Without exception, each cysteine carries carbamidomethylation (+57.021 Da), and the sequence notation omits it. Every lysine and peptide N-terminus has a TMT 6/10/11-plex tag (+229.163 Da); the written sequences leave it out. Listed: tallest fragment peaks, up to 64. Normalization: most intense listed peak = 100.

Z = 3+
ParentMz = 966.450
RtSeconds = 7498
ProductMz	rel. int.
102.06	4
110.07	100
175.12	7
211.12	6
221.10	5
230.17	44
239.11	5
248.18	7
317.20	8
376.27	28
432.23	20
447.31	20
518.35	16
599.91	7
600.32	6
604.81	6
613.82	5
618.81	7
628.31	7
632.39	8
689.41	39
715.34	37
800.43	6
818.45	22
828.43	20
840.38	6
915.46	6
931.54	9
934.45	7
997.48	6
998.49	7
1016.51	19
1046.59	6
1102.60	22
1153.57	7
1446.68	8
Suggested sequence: SDVS[Phospho]DISTHTVTY[Phospho]GNIEGNAAK
Estimated probability: 0.90
Monoisotopic mass: 2896.3299 Da
Matched intensity: 84%
Bonds covered: 11 of 21
Protein's organism: Mus musculus
Measured neutral mass: 2896.328 Da
Order taken from the database: V3-V11, T12-Y13, G14-N15
Matched peaks: imm E (102.06), imm H (110.07), internal-TH-CO (211.12), internal-TH-H2O (221.10), cleaved tag (230.17), internal-TH (239.11), b1 (317.20), y1 (376.27), b2 (432.23), y2 (447.31), y3 (518.35), b4-H3PO4 (600.32), y4 (632.39), y5 (689.41), b5-H3PO4 (715.34), y6 (818.45), b6-H3PO4 (828.43), b7-H3PO4 (915.46), y7 (931.54), b8-H3PO4 (1016.51), y9 (1102.60), b9-H3PO4 (1153.57), y11 (1446.68)

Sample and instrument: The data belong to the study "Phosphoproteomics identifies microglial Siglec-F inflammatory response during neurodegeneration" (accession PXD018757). Material from Mus musculus was analysed. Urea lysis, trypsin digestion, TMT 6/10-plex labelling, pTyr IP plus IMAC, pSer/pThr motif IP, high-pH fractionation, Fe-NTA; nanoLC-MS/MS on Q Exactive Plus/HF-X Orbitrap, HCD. Recorded for this sample: method: TMT labelled, phosphopeptide enrichment, LC-MS/MS; extract: phosphotyrosine enrichment. For digestion, trypsin was used. Fragmented by HCD.